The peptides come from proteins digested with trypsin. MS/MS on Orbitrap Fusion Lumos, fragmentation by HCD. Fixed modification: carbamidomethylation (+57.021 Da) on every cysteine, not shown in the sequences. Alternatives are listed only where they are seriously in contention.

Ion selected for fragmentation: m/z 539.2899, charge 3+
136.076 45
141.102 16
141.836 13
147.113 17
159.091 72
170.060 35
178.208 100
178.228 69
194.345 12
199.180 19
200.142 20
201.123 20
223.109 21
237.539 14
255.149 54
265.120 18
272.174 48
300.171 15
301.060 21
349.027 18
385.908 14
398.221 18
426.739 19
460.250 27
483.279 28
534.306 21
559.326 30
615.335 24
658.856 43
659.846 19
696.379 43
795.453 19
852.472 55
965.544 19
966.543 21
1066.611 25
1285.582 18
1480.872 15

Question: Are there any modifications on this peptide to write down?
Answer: No, none.

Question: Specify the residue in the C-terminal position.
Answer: Residue: lysine (K).

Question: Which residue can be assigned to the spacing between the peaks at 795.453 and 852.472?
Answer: The gap equals 57.019 and corresponds to glycine (G), which has a residue mass of 57.021.

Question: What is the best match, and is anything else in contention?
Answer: WLSYTLGVHVNQAK
Probability correct: 99%

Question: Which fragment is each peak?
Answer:
* 136.076 = immonium Y
* 147.113 = y1
* 159.091 = immonium W
* 201.123 = y2-17
* 265.120 = int(YT)
* 272.174 = a2
* 300.171 = b2
* 398.221 = y7^2
* 426.739 = y8^2
* 460.250 = y4
* 483.279 = y9^2
* 559.326 = y5
* 615.335 = y11^2
* 658.856 = y12^2
* 696.379 = y6
* 795.453 = y7
* 852.472 = y8
* 965.544 = y9
* 966.543 = y9 13C
* 1066.611 = y10

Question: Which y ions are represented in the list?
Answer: y1, y4, y5, y6, y7, y8, y9, y10, y11 and y12.

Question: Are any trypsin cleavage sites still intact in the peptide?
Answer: None present.

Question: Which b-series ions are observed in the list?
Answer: b2.